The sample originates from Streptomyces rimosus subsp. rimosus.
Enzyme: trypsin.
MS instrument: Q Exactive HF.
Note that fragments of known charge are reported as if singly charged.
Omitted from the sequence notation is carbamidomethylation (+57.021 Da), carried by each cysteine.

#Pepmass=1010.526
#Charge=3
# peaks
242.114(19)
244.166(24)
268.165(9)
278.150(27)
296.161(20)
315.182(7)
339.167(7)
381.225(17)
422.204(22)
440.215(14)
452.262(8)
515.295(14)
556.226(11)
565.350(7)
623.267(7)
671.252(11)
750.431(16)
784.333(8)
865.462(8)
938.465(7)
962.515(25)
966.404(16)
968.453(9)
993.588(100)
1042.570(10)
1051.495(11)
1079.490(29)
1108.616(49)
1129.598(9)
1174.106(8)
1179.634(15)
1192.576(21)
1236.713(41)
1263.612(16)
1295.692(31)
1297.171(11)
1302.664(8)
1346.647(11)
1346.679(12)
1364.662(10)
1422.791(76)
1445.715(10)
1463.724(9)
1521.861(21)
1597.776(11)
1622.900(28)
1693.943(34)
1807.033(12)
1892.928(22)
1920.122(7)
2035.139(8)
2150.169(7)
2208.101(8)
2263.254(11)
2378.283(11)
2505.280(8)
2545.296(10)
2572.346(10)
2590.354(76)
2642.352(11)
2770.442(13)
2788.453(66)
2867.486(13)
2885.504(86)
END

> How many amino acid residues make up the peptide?
28 amino acid residues.

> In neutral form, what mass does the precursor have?
3028.556 Da, where the mass equals 3 times (m/z − 1.00728).

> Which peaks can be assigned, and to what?
244.166,y2
381.225,y3
452.262,y4
565.350,y5
993.588,y9
1108.616,y10
1236.713,y11
1422.791,y12
1521.861,y13
1622.900,y14
1693.943,y15
1807.033,y16
1920.122,y17
2035.139,y18
2150.169,y19
2263.254,y20
2378.283,y21
2590.354,y23
1295.692,y23^2
2788.453,y25
2885.504,y26
962.515,y26^3
242.114,b3
339.167,b4
440.215,b5
2572.346,y23-H2O
2770.442,y25-H2O
2867.486,y26-H2O
422.204,b5-H2O
278.150,internal PPT-H2O
296.161,internal PPT
315.182,internal WK
515.295,internal TVWK
556.226,internal PDDLD
623.267,internal PPTPDD
671.252,internal PDDLDD

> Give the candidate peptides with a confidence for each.
SGPPTPDDLDDLLATVWKDPAFLLAHPK
Confidence in the match: almost certain
Runners-up: none